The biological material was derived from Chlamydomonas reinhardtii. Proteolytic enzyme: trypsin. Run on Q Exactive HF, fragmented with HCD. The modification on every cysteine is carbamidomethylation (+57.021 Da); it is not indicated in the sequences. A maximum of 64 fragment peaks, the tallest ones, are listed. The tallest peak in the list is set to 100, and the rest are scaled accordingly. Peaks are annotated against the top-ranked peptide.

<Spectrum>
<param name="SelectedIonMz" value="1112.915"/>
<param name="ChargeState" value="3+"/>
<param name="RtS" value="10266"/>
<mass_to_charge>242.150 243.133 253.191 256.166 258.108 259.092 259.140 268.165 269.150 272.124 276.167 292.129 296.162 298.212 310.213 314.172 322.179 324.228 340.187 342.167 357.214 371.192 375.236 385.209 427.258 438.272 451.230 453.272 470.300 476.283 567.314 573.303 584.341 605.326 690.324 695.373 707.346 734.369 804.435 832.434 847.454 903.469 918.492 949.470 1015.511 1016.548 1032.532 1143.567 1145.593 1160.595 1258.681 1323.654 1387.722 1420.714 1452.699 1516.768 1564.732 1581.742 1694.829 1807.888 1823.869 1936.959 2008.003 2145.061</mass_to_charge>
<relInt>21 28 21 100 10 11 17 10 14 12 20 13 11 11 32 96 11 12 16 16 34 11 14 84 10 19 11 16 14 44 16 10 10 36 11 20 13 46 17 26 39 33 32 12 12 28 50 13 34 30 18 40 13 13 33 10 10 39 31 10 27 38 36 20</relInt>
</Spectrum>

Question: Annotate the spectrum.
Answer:
mz,ion
276.17,y2
375.24,y3
476.28,y4
605.33,y5
734.37,y6
847.45,y7
918.49,y8
1032.53,y9
1160.60,y10
1323.65,y11
1452.70,y12
1581.74,y13
1694.83,y14
1823.87,y15
1936.96,y16
2008.00,y17
2145.06,y18
256.17,b3
385.21,b4
259.14,y2-NH3
1015.51,y9-NH3
1143.57,y10-NH3
357.21,a4
242.15,LQ internal
243.13,EL internal
258.11,QE internal
259.09,EE internal
292.13,YQ internal
296.16,LAE-H2O internal
310.21,LPV internal
314.17,LAE internal
322.18,ELP-H2O internal
340.19,ELP internal
371.19,LQE internal
427.26,LAEL internal
438.27,PVLQ internal
451.23,HALE internal
567.31,PVLQE internal
695.37,PVLQEQ internal

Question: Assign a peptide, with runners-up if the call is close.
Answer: ALAELPVLQEQHALEIEEYQNAIEETVTR, probability 99%